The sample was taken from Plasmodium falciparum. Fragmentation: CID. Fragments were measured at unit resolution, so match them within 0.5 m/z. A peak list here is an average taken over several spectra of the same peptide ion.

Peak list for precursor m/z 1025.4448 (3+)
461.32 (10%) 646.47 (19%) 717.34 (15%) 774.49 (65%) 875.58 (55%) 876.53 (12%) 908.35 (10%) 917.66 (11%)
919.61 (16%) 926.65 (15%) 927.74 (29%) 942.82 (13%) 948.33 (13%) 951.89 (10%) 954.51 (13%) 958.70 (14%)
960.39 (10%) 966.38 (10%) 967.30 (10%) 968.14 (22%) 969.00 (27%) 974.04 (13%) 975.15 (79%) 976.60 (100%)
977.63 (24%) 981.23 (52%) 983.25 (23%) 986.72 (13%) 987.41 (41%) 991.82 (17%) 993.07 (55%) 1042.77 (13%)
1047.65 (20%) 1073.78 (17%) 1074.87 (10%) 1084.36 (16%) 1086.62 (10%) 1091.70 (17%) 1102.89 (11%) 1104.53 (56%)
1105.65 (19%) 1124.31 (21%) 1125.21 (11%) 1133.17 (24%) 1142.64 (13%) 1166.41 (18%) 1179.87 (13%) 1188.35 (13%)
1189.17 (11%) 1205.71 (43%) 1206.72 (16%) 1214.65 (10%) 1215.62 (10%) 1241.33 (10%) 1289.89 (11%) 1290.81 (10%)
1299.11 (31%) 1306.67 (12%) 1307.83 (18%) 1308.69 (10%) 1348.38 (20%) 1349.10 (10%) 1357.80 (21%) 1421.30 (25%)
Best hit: EAS[Phospho]TTEGATKGAS[Phospho]TTAGSTTGATTGANAVQSK - 0.10; or EAS[Phospho]TTEGATKGASTT[Phospho]AGSTTGATTGANAVQSK - 0.10; or EAST[Phospho]TEGATKGAS[Phospho]TTAGSTTGATTGANAVQSK - 0.05; or EAS[Phospho]TTEGATKGAST[Phospho]TAGSTTGATTGANAVQSK - 0.05
The site of the modification is ambiguous.
Assigned peaks (first sequence):
976.60,y10
774.49,y8
1104.53,y12
875.58,y9
993.07,prec-H3PO4+++
981.23,y21++
1205.71,y13
1421.30,b30++
977.63,y10 iso1
1047.65,y11
646.47,y6
1105.65,y12 iso1
1307.83,b28++
1091.70,b23-H2O++
1206.72,y13 iso1
1179.87,b25++ or y26-H2O++
876.53,y9 iso1
1306.67,y14
1086.62,b12-H3PO4 or y12-H2O
461.32,y4